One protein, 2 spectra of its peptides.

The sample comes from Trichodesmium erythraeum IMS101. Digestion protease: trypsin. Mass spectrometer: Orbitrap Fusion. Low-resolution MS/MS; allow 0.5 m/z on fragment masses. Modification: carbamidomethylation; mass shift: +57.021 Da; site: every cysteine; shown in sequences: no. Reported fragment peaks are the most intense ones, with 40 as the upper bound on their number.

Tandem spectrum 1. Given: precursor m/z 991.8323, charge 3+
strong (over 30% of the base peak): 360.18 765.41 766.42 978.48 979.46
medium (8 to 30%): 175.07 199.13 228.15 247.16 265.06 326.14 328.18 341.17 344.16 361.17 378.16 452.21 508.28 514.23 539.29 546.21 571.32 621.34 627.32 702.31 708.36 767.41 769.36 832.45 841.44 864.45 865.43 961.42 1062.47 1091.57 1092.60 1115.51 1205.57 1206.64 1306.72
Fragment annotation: y1 +R (175.07); y3 +SV (361.17); y4 +F (508.28); y5 +I (621.34); y6 +S (708.36); y7 +G (765.41); y8 +V (864.45); y9 +N (978.48); y10 +L (1091.57); y10^2+ (546.21); y11 +N (1205.57); y12 +T (1306.72); b2 +YT (265.06); b3 +L (378.16); b6 +LYD (769.36); y3-NH3 (344.16); y13-H2O^2+ (702.31); b2-H2O (247.16); b3-H2O (360.18); b8-H2O or y9-NH3 (961.42); y7 13C (766.42); y8 13C (865.43); y10 13C (1092.60); y11 13C (1206.64)
Peptide: YTLLYDPLDGSSNLDTNLNVGSIFSVR
P(correct): 99%

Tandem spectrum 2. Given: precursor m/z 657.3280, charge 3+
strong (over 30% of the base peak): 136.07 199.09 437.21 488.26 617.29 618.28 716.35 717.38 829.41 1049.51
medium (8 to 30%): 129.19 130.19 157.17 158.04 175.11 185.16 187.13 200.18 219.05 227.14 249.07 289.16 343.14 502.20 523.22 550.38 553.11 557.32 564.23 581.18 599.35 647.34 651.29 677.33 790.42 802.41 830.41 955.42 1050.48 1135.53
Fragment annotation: y1 +R (175.11); y3 +GG (289.16); y5 +QA (488.26); y6 +E (617.29); y7 +V (716.35); y8 +L (829.41); y10 +GY (1049.51); y12^2+ +PM(ox) (647.34); b2 +LL (227.14); y1-H2O (157.17); y1-NH3 (158.04); y4-NH3 (343.14); a2 (199.09); b6 or b12^2+ (677.33); p-H2O^3+ (651.29); Y immonium (136.07); y6 13C (618.28); y7 13C (717.38); y8 13C (830.41); y10 13C (1050.48)
Peptide: LLYESAPM(ox)GYLVEQAGGR
P(correct): 99%

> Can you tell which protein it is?
Fructose-1,6-bisphosphatase class 1 (fbp, Q118F5).

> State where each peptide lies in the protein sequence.
YTLLYDPLDGSSNLDTNLNVGSIFSVR (129-155), LLYESAPMGYLVEQAGGR (290-307).

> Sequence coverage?
The coverage comes to 45 of 354 residues, or 13%.